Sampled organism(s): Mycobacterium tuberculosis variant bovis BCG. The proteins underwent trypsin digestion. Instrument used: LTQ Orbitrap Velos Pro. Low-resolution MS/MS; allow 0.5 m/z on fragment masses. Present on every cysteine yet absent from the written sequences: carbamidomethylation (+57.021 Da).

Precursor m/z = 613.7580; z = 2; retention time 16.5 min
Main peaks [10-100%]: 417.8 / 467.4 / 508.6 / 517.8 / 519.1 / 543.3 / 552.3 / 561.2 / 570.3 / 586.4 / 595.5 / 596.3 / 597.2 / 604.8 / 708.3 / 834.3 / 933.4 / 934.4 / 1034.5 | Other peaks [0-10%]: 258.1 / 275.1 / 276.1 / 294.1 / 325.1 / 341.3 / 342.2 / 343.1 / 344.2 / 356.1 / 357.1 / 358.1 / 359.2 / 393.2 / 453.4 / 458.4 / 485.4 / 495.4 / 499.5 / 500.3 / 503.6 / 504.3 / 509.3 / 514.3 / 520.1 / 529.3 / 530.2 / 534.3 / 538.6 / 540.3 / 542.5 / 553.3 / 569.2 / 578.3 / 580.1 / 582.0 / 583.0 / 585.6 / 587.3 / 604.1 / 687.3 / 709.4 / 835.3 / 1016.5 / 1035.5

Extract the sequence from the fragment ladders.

The precursor has m/z 613.7580 and charge 2+, which gives a neutral mass of 1225.501 Da.

The y-ion series, read from the C-terminus, with a start of 19.018 (water plus a proton):
y(n) 294.1: +275.1 = tentatively C(+57.02) + D, or F + K/Q, or K/Q + M(+15.99), order unknown
y(n) 393.2: +99.1 = V
y(n) 540.3: +147.1 = tentatively F, or M(+15.99)
y(n) 708.3: +168.0 = tentatively A + P, order unknown
Whole peptide (MH+) minus the last y ion: 518.2 = a gap, left open

Reading from the N-terminal end, the b series starts at a proton (1.007):
b2 275.1: +274.1 = tentatively C(+57.02) + N, or H + H, order unknown
b4 519.1: +244.0 = tentatively D + E, or F + P, or L/I + M, or M(+15.99) + P, order unknown
b6 687.3: +168.2 = tentatively A + P, order unknown
b7 834.3: +147.0 = tentatively F, or M(+15.99)
b8 933.4: +99.1 = V
b9 1034.5: +101.1 = T
From the last b ion to the whole peptide (MH+ - H2O): 174.0 = tentatively S + S

These steps get as far as <274.1><244.0><168.2><147.0>VT<174.0>, leaving the gaps open.

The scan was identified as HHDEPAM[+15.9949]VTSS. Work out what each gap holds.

274.1 = HH (calculated 274.118)
244.0 = DE (calculated 244.070)
168.2 = PA (calculated 168.090)
147.0 = M[+15.9949] (calculated 147.035)
174.0 = SS (calculated 174.064)
Its calculated mass is 1225.503 Da, and the precursor gives 1225.501.

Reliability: 0.99
Identified fragments: 275.1 [b2], 294.1 [y3], 393.2 [y4], 417.8 [b7^2+], 467.4 [b8^2+], 517.8 [b9^2+], 519.1 [b4], 520.1 [b4 iso1], 540.3 [y5], 552.3 [b10-H2O^2+], 561.2 [b10^2+], 604.8 [precursor-H2O^2+], 687.3 [b6], 708.3 [y7], 709.4 [y7 iso1], 834.3 [b7], 835.3 [b7 iso1], 933.4 [b8], 1016.5 [b9-H2O], 1034.5 [b9], 1035.5 [b9 iso1]